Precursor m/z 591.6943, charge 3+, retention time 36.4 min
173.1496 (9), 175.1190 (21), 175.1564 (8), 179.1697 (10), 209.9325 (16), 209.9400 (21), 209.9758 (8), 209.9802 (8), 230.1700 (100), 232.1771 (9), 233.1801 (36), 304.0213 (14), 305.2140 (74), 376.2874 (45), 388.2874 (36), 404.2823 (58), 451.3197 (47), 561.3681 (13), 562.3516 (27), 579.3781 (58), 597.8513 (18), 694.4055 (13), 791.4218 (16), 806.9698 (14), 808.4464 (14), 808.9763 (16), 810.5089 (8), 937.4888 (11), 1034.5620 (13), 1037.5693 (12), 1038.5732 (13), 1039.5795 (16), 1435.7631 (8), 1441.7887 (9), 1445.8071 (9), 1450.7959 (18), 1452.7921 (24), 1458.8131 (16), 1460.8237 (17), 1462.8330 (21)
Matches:
  (tmtpro)-VK(tmtpro)ENDQK(tmtpro), 99%
PTMs: a TMTpro tag on the N-terminus, a TMTpro tag on K2 and a TMTpro tag on K7; Precursor mass error: -0.2 ppm; Explained intensity: 43%; Observed mass: 1772.061 Da; Stretches of unproven order: none
Ions assigned: [(305.2140, "intact tag"), (376.2874, "a1"), (404.2823, "b1"), (451.3197, "y1"), (561.3681, "y2-H2O"), (562.3516, "y2-NH3"), (579.3781, "y2"), (597.8513, "b5 2+"), (694.4055, "y3"), (791.4218, "y4-NH3"), (808.4464, "y4"), (937.4888, "y5")]

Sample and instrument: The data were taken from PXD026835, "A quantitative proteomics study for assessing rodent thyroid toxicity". Biological source: Rattus norvegicus. Digest: trypsin. Instrument: Q Exactive HF (fragmentation by HCD).